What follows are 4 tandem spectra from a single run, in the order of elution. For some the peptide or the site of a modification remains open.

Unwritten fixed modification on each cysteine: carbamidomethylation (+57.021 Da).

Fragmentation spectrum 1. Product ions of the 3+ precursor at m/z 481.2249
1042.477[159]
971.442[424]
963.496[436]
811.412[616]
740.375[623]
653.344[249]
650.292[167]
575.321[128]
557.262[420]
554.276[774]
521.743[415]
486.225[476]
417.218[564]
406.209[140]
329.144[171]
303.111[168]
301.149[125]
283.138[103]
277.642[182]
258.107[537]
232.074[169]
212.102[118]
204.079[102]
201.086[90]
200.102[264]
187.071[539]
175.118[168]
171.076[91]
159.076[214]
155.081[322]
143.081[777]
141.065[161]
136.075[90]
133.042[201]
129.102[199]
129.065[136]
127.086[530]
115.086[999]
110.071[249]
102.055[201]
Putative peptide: AAGEAACASVHGANR (confidence 0.99)
Mods: only the fixed ones | Calculated mass: 1440.6528 Da | Precursor mass error: +0.0 ppm | Order taken from the database: G12-N14
Peak labels:
102.055 immonium E
110.071 immonium H
115.086 a2
129.065 AG internal
133.042 immonium C(cam)
141.065 AS-H2O internal
143.081 b2
159.076 AS internal
175.118 y1
187.071 GE internal
200.102 b3
201.086 EA internal
204.079 AC-CO internal
232.074 AC internal
258.107 AGE internal
277.642 y5²⁺
301.149 a4
303.111 AAC internal
329.144 b4
406.209 y8²⁺
417.218 y4
486.225 y9²⁺
521.743 y10²⁺
554.276 y5
557.262 y11²⁺
650.292 y13²⁺
653.344 y6
740.375 y7
811.412 y8
971.442 y9
1042.477 y10

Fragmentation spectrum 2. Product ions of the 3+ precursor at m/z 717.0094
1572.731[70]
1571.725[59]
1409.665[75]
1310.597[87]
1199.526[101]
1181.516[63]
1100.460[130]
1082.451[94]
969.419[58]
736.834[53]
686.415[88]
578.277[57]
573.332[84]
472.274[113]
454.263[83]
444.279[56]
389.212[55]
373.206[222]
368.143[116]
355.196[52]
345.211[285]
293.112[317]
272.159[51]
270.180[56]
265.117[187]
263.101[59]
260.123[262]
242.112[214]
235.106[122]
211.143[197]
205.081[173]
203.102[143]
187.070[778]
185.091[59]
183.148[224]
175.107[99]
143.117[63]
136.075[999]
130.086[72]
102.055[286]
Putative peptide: TTGIVMDSGDGVTHTVPIYEG (confidence 0.90)
Mods: none | Calculated mass: 2148.0045 Da | Precursor mass error: +0.9 ppm | Order taken from the database: M6-T15, P17-I18, E20-G21
Peak labels:
102.055 immonium E
136.075 immonium Y
175.107 a2
183.148 PI-CO internal
185.091 b2-H2O
187.070 y2-H2O
203.102 b2
205.081 y2
211.143 PI internal
242.112 b3-H2O
260.123 b3
265.117 YE-CO internal
270.180 GIV internal
272.159 TGI internal
293.112 YE internal
345.211 a4
355.196 b4-H2O
368.143 y3
373.206 b4
444.279 a5
454.263 b5-H2O
472.274 b5
578.277 y5
736.834 b15²⁺
1571.725 b16
1572.731 b16 M+1

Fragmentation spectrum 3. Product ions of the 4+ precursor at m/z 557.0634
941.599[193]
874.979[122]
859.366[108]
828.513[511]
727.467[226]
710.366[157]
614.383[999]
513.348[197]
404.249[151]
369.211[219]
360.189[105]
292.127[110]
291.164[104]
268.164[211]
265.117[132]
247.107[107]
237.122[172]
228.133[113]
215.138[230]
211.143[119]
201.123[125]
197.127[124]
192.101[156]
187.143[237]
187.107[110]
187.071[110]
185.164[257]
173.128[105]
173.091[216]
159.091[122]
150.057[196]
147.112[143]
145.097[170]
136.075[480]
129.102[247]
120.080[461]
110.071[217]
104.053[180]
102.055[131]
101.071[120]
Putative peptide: YTIVSGGTDNHLILLDLRPK (confidence 0.60)
Peak labels:
110.071 immonium H
129.102 y1-H2O
136.075 immonium Y
147.112 y1
237.122 a2
247.107 b2-H2O
265.117 b2
360.189 b3-H2O
513.348 y4
874.979 y16²⁺

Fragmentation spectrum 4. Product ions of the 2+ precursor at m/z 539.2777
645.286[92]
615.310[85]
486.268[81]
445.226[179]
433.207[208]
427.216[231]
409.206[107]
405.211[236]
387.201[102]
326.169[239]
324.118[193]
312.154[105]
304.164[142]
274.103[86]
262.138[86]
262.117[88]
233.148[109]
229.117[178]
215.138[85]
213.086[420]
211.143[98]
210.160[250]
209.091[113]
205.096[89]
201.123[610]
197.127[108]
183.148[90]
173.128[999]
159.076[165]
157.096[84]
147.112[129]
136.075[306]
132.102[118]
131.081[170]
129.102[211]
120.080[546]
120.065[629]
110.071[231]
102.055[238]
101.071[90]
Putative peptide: TVFGVEPDLT (confidence 0.99)
Mods: none | Calculated mass: 1076.5390 Da | Precursor mass error: +1.7 ppm | Order taken from the database: T1-V2, F3-G4, V5-E6, P7-D8
Peak labels:
102.055 y1-H2O
120.065 y1
120.080 immonium F
129.102 GV-CO internal
157.096 GV internal
173.128 a2
201.123 b2
205.096 FG internal
213.086 PD internal
215.138 y2-H2O
229.117 VE internal
233.148 y2
304.164 VFG internal
326.169 VEP internal
387.201 b4-H2O
405.211 b4
427.216 y4-H2O
433.207 FGVE internal
445.226 y4
486.268 b5-H2O
615.310 b6-H2O

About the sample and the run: This sample is of Actinia fragacea origin. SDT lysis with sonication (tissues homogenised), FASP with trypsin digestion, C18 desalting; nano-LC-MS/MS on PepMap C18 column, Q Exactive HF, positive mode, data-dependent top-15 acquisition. Digested with trypsin. Acquisition instrument: Q Exactive HF.